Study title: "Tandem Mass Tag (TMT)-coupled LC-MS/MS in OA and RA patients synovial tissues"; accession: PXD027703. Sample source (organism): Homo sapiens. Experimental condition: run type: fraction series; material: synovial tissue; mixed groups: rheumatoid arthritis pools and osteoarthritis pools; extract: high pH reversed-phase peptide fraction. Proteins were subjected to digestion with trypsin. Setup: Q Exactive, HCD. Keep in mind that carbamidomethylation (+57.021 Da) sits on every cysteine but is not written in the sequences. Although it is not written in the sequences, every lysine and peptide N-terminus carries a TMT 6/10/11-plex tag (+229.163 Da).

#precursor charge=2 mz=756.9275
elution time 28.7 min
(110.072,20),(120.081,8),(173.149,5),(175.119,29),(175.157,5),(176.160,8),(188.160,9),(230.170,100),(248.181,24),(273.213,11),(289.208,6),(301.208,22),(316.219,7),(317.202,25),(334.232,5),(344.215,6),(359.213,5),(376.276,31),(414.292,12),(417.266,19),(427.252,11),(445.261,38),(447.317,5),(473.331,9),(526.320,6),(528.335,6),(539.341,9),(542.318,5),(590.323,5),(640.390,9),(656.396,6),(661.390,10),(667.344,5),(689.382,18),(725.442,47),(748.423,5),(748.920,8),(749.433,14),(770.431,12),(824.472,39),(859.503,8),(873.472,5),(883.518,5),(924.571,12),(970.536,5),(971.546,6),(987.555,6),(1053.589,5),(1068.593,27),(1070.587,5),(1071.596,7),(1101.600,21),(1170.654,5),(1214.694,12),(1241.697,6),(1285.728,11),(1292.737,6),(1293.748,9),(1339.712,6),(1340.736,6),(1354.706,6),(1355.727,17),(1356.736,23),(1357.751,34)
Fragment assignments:
| m/z | ion |
|---|---|
| 376.276 | y1 +K |
| 539.341 | y2 +Y |
| 640.390 | y3 +T |
| 824.472 | y5 +PS |
| 971.546 | y6 +F |
| 1068.593 | y7 +P |
| 317.202 | b1 +S |
| 445.261 | b2 +Q |
| 542.318 | b3 +P |
| 689.382 | b4 +F |
| 873.472 | b6 +PS |
| 590.323 | y8-NH3(2+) |
| 427.252 | b2-H2O |
| 289.208 | a1 |
| 417.266 | a2 |
| 661.390 | a4 |
| 748.423 | precursor-NH3(2+) |
| 120.081 | immonium F |
| 230.170 | intact tag |
| 748.920 | precursor-NH3(2+) iso1 |
Plausible peptides:
  SQPFPSTYK 99%
Modified residues: only the fixed ones
Precursor mass error: +1.0 ppm
Share of listed intensity explained: 44%
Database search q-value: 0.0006
Precursor neutral mass: 1511.840 Da
Residues whose order the peaks leave open: P5-S6